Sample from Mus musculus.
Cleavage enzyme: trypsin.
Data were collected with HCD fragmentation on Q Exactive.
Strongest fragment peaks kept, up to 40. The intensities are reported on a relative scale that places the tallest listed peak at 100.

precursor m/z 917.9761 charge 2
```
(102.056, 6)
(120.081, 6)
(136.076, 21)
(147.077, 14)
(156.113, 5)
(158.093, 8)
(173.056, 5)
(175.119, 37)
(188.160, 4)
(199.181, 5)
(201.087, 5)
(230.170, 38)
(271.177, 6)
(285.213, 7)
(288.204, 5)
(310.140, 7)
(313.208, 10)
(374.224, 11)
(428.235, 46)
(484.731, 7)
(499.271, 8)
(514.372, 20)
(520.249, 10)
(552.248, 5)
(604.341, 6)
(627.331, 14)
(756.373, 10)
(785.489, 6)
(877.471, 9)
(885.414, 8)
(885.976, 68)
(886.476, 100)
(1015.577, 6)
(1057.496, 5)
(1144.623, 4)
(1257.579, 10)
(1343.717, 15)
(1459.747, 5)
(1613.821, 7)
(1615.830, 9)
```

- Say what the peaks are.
  175.119 y1, 288.204 y2, 514.372 y4, 785.489 y7, 1015.577 y9, 1144.623 y10, 1343.717 y12, 158.093 y1-17, 271.177 y2-17, 428.235 b2-64, 499.271 b3-64, 627.331 b4-64, 756.373 b5-64, 885.414 b6-64, 1057.496 b8-64, 1257.579 b10-64, 885.976 p-64^2+, 102.056 E immonium, 230.170 intact tag, 886.476 p-64^2+ 13C

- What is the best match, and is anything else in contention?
  [TMT6plex]-M[Oxidation]DAQEETAAEILLR (99%)

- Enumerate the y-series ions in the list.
  y1, y2, y4, y7, y9, y10 and y12.

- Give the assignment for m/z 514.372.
  Assignment for m/z 514.372: y4, i.e. the last 4 residues (ILLR), charge 1+.

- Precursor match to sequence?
  The m/z calculates to 917.9745, so the error is +1.7 ppm.